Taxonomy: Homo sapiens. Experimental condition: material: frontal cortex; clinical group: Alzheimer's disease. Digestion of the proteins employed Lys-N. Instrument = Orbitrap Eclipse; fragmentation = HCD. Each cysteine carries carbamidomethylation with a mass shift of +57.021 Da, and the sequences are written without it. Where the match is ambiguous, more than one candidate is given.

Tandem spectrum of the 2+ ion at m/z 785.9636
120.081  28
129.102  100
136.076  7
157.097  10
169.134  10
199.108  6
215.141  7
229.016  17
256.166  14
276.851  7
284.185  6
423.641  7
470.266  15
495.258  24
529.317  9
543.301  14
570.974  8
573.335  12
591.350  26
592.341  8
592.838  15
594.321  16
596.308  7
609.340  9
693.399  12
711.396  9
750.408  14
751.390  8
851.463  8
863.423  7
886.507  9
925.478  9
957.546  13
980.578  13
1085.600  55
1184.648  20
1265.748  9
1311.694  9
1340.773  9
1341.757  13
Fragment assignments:
120.081  imm. F
256.166  internal VVG
470.266  b9-H2O 2+
495.258  internal PPTAQ
543.301  b10 2+
573.335  b5-H2O
591.350  b5
592.838  b11 2+
594.321  internal PPTAQV
886.507  b8
957.546  b9
980.578  y10
1085.600  b10
1184.648  b11
1265.748  b12-H2O
1340.773  b13
Match: KFTITPPTAQVVGVL - 90%
Mods: none | Formula: C74H123N17O20 | Precursor mass error: -0.2 ppm | Cleavages seen: 6 of 14 | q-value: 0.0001 | Source protein: F-actin-capping protein subunit alpha-1 (CAPZA1, P52907) | Residues: 178-192 | Species: Homo sapiens